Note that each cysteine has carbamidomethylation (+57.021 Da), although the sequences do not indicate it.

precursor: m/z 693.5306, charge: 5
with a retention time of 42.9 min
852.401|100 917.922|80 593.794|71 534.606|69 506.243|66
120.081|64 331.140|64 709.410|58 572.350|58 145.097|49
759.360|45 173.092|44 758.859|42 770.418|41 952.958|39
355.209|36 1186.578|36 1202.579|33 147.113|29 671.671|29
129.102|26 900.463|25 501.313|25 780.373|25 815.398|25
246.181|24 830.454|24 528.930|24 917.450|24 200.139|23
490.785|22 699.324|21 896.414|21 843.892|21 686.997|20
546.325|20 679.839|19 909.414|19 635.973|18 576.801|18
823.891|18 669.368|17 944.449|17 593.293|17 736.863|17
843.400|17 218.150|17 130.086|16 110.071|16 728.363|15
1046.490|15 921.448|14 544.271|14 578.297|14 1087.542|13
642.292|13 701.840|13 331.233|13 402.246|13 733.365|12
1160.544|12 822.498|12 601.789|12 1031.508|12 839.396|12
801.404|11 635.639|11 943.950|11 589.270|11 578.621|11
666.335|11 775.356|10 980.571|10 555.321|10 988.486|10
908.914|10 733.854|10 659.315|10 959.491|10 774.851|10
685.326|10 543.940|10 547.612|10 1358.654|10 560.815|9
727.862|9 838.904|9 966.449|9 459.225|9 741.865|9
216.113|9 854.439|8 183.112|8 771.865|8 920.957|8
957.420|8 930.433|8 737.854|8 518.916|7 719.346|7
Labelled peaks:
- 147.113: y1 +K
- 246.181: y2 +V
- 546.325: y5 +SNV
- 830.454: y7 +HF
- 959.491: y8 +E
- 1087.542: y9 +Q
- 544.271: y9++
- 1202.579: y10 +D
- 601.789: y10++
- 1358.654: y12 +GV
- 679.839: y12++
- 736.863: y13++ +N
- 780.373: y14++ +S
- 823.891: y15++ +S
- 852.401: y16++ +G
- 917.922: y17++ +M
- 701.840: b11++
- 758.859: b12++ +N
- 506.243: b12+++
- 815.398: b13++ +I
- 543.940: b13+++
- 909.414: b15++ +MG
- 952.958: b16++ +S
- 635.639: b16+++
- 129.102: y1-H2O
- 130.086: y1-NH3
- 727.862: y13-H2O++
- 771.865: y14-NH3++
- 843.400: y16-H2O++
- 843.892: y16-NH3++
- 908.914: y17-H2O++
- 943.950: b16-H2O++
- 944.449: b16-NH3++
- 110.071: imm H
- 120.081: imm F
- 635.973: b16+++ iso1
- 728.363: y13-H2O++ iso1
- 759.360: b12++ iso1
Call: (ac)-MHNLITNTKFCNIMGSSNGVDQEHFSNVVK, probability 98%
Modifications: acetylation on the N-terminus | Chemical formula: C147H231N43O48S3 | Monoisotopic mass: 3462.6119 Da | Share of listed intensity explained: 44% | Taxon: Homo sapiens | Order not fixed by the main ion series: M1-C11, G19-V20, H24-F25, S26-V28

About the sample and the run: Species sampled: Homo sapiens. Fragment ions were generated by HCD.